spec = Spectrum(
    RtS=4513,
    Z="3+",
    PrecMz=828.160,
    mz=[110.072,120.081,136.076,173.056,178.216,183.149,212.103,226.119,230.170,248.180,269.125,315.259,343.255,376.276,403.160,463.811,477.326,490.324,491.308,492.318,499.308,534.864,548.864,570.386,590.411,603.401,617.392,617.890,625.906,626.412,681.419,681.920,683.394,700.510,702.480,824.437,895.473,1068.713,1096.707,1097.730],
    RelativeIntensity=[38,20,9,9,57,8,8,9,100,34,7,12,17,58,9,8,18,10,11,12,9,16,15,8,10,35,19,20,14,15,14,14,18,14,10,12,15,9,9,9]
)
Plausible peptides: {"[+229.1629]-LK[+229.1629]PEGLHQLLAGFEDK[+229.1629]": "confident, 99%"}
Explained intensity: 56% | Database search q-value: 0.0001 | Measured neutral mass: 2481.458 Da | Order not shown by the fragments: P3-E4, G12-E14
Fragment ions:
- whole tag, 230.170
- y1, 376.276
- immonium H, 110.072
- b7(2+)+i, 617.890
- immonium F, 120.081
- b7(2+), 617.392
- b1, 343.255
- y6, 895.473
- b6(2+), 548.864
- b8(2+)+i, 681.920
- b8(2+), 681.419
- b2, 700.510
- b5(2+), 492.318
- a1, 315.259
- y5, 824.437
- y2, 491.308
- a6, 1068.713
- b6, 1096.707
- b4(2+), 463.811

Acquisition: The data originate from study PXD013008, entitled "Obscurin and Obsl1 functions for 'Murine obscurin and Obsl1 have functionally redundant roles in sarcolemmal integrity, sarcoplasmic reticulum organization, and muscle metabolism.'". The analysed material came from Mus musculus. Conditions of this sample: run type: fraction series; material: soleus muscle. Proteins were cut into peptides with trypsin. MS instrument: LTQ Orbitrap Elite | fragmentation: HCD.